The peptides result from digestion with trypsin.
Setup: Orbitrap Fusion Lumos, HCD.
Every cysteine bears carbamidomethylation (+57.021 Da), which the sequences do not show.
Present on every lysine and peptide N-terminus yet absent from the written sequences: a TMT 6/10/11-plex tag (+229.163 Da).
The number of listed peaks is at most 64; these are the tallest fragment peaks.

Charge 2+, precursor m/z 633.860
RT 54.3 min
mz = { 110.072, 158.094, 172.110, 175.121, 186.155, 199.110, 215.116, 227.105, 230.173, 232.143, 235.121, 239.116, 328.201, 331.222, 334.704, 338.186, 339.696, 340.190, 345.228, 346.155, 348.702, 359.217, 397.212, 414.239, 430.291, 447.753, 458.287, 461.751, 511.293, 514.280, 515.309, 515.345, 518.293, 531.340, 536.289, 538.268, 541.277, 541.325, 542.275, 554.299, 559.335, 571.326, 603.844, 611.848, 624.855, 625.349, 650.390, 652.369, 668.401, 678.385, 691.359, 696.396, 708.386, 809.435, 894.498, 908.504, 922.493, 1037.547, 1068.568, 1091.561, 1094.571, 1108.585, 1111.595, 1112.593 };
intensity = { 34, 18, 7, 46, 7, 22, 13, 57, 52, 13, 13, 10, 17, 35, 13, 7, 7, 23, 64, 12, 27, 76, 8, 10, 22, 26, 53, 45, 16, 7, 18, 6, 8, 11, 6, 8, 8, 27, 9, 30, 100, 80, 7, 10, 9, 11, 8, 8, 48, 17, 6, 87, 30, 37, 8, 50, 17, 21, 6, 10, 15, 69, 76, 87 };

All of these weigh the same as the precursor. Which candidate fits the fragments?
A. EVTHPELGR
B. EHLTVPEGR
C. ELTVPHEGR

Candidate A, EVTHPELGR. Ion types: b and y; matched: 15 for A, 5 for B and 5 for C.

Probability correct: 0.99
Peaks accounted for: {"immonium H": 110.072, "y1-17": 158.094, "y1": 175.121, "int. PE-28": 199.110, "y2-17": 215.116, "int. PE": 227.105, "intact tag": 230.173, "y2": 232.143, "int. HP": 235.121, "int. TH": 239.116, "y3-17": 328.201, "a1": 331.222, "int. VTH": 338.186, "b4-18^2+": 339.696, "int. PEL": 340.190, "y3": 345.228, "b4^2+": 348.702, "b1": 359.217, "int. PELG": 397.212, "a2": 430.291, "b2": 458.287, "b6^2+": 461.751, "b7^2+": 518.293, "a3": 531.340, "b3-18": 541.325, "y5-17": 554.299, "b3": 559.335, "y5": 571.326, "precursor-18^2+": 624.855, "precursor-17^2+": 625.349, "a4": 668.401, "b4-18": 678.385, "y6-17": 691.359, "b4": 696.396, "y6": 708.386, "y7": 809.435, "a6": 894.498, "y8": 908.504, "b6": 922.493}